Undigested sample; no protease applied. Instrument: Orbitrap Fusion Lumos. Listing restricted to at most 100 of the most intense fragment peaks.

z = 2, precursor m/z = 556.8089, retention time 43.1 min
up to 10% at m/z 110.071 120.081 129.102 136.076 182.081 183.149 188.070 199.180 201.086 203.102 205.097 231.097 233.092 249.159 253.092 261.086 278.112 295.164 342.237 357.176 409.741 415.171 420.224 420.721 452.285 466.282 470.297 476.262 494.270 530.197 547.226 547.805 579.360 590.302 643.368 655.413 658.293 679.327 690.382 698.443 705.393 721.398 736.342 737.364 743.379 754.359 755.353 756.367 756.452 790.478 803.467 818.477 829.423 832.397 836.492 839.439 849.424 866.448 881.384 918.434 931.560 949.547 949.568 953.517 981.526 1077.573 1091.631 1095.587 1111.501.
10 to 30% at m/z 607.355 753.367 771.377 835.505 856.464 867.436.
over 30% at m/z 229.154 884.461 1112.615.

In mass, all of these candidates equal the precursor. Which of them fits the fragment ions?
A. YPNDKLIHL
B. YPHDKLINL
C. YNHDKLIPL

C

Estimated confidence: confident, 99%
Fragment assignments:
imm H 110.071
imm Y 136.076
y2 229.154
internal-HD 253.092
b2-NH3 261.086
b2 278.112
y3 342.237
y7-NH3 2+ 409.741
b3 415.171
internal-DKLI 470.297
internal-HDKL 494.270
b4 530.197
precursor-H2O 2+ 547.805
b5 658.293
y6 698.443
a6 743.379
b6-H2O 753.367
b6 771.377
y7-NH3 818.477
y7 835.505
a7 856.464
b7-H2O 866.448
b7-NH3 867.436
b7 884.461
y8 949.547
precursor 1112.615